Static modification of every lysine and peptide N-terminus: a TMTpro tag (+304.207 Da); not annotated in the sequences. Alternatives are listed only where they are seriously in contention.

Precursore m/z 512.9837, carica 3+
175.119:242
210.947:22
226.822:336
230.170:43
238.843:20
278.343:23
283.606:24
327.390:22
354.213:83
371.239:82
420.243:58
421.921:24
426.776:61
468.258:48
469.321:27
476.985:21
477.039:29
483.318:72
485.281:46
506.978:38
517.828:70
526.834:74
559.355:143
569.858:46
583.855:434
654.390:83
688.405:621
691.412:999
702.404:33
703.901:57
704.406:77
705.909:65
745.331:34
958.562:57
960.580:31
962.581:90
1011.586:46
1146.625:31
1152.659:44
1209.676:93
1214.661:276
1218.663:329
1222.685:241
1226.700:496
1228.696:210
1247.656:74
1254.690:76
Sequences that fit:
1. DKLSNPVR (confidence 99%)
Calculated mass: 1535.9281 Da; Share of listed intensity explained: 24%; Bond coverage: 6 of 7; Measured neutral mass: 1535.929 Da
Matched peaks:
583.855 b5^2+
175.119 y1
559.355 y7^2+
354.213 y3-17
371.239 y3
526.834 b4^2+
483.318 b3^2+
517.828 b4-18^2+
426.776 b2^2+
420.243 b1
468.258 y4-17
485.281 y4
506.978 parent-18^3+

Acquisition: Peptides were generated by digestion with trypsin. The measurements were made on Orbitrap Fusion Lumos.